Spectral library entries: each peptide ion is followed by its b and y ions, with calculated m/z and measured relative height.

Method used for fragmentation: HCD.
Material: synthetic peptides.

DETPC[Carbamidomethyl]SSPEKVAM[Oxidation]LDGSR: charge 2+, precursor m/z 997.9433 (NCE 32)
175.119 12 y1
245.077 52 b2
319.172 100 y3
346.124 17 b3
434.199 9 y4
547.283 14 y5
609.811 6 y11^2+
653.327 3 y12^2+
690.240 4 b6
694.319 7 y6
696.843 5 y13^2+
765.356 21 y7
776.858 8 y14^2+
825.385 87 y15^2+
864.424 14 y8
875.909 18 y16^2+
940.430 4 y17^2+
992.519 8 y9
1121.562 5 y10
1218.615 52 y11
1230.531 3 b11
1305.647 13 y12
1392.679 13 y13
1552.709 3 y14
1649.762 14 y15
1676.714 5 b15

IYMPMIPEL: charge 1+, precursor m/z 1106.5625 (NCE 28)
277.155 32 b2
358.197 100 y3
471.281 23 y4
505.248 47 b4
636.288 60 b5
699.375 64 y6
749.372 50 b6

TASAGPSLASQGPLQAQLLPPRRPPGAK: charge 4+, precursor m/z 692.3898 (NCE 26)
147.113 1 y1
173.092 42 b2
260.124 10 b3
331.161 4 b4
388.183 6 b5
469.277 1 y5
488.296 24 y9^2+
510.307 1 y14^3+
544.838 4 y10^2+
572.267 7 b7
580.353 39 y16^3+
599.360 29 y17^3+
601.380 7 y11^2+
642.046 7 y18^3+
665.409 18 y12^2+
671.057 10 y19^3+
685.352 16 b8
694.736 3 y20^3+
700.928 41 y13^2+
732.431 3 y21^3+
756.389 10 b9
764.957 39 y14^2+
793.792 22 y23^3+
812.799 16 y24^3+
821.499 10 y15^2+
836.478 6 y25^3+
843.421 2 b10
865.489 19 y26^3+
870.026 72 y16^2+
898.536 100 y17^2+
962.566 21 y18^2+
971.479 3 b11
1006.082 29 y19^2+
1028.501 5 b12
1041.600 16 y20^2+
1098.142 2 y21^2+

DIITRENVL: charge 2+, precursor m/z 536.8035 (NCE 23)
132.102 24 y1
229.118 53 b2
231.170 9 y2
342.202 12 b3
345.213 1 y3
421.722 19 b7^2+
422.748 22 y7^2+
443.250 3 b4
471.256 33 b8^2+
474.256 1 y4
479.290 1 y8^2+
599.351 5 b5
630.357 9 y5
728.394 5 b6
731.405 56 y6
842.437 52 b7
844.489 100 y7
941.505 46 b8

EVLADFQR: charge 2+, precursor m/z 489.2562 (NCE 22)
175.119 8 y1
229.118 43 b2
303.178 9 y2
318.659 5 y5^2+
342.202 9 b3
375.201 53 y6^2+
413.239 2 b4
424.735 2 y7^2+
450.246 29 y3
528.266 1 b5
565.273 84 y4
636.310 100 y5
675.335 1 b6
749.394 81 y6
803.393 1 b7
848.462 1 y7

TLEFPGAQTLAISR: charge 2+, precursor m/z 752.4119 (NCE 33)
175.119 25 y1
215.139 46 b2
344.182 42 b3
446.272 6 y4
507.291 33 y10^2+
580.825 15 y11^2+
660.404 8 y6
916.521 22 y9
1013.574 100 y10
1160.642 8 y11
1289.685 10 y12

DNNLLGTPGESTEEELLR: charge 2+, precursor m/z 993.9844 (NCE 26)
175.119 2 y1
230.077 8 b2
288.203 2 y2
344.120 20 b3
401.287 2 y3
457.204 34 b4
530.330 1 y4
553.272 8 y9^2+
570.288 16 b5
627.310 4 b6
630.309 3 y11^2+
659.372 2 y5
680.833 2 y12^2+
728.357 15 b7
765.886 2 y14^2+
788.415 1 y6
822.428 3 y15^2+
889.463 2 y7
976.495 14 y8
1011.474 1 b10
1105.537 1 y9
1162.559 4 y10
1259.611 100 y11
1360.659 10 y12
1417.681 44 y13
1530.765 12 y14

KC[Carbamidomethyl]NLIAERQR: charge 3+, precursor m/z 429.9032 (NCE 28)
175.119 8 y1
230.143 3 y3^2+
303.178 2 y2
330.183 2 y5^2+
386.725 3 y6^2+
443.267 4 y7^2+
459.279 1 y3
500.288 32 y8^2+
516.260 2 b4
580.304 100 y9^2+
588.321 1 y4
659.358 2 y5